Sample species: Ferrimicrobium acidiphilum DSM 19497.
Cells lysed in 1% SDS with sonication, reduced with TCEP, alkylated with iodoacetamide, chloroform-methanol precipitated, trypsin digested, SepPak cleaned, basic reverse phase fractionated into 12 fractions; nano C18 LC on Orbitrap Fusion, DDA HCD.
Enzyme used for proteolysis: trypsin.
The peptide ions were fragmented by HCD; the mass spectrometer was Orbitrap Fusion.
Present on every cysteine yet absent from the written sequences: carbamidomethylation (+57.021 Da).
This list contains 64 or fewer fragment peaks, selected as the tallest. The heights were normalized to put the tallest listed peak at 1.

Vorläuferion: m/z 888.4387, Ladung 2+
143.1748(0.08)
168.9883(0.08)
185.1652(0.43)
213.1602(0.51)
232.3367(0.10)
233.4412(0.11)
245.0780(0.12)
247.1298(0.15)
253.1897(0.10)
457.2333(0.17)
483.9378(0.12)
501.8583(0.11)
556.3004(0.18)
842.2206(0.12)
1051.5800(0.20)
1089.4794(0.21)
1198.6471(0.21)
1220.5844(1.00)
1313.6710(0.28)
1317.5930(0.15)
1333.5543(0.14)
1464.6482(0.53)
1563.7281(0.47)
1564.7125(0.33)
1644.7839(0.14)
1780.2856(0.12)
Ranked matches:
#1 LVVDEPERLFDSEDL (confidence 0.99)
Modifications: none; Molecular formula: C78H122N18O29; Calculated monoisotopic mass: 1774.8625 Da; Precursor error: +0.2 ppm; Matched intensity: 69%; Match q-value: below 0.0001; Protein: NAD-specific glutamate dehydrogenase (gdhB, A0A0D8FYP6); Residues: 1387-1401; Cleavage: one end was not made by the enzyme
Labelled peaks: 247.1298 (y2) | 1220.5844 (y10) | 1464.6482 (y12) | 1563.7281 (y13) | 213.1602 (b2) | 556.3004 (b5) | 1051.5800 (b9) | 1198.6471 (b10) | 1313.6710 (b11) | 1644.7839 (b14) | 185.1652 (a2) | 245.0780 (int DE)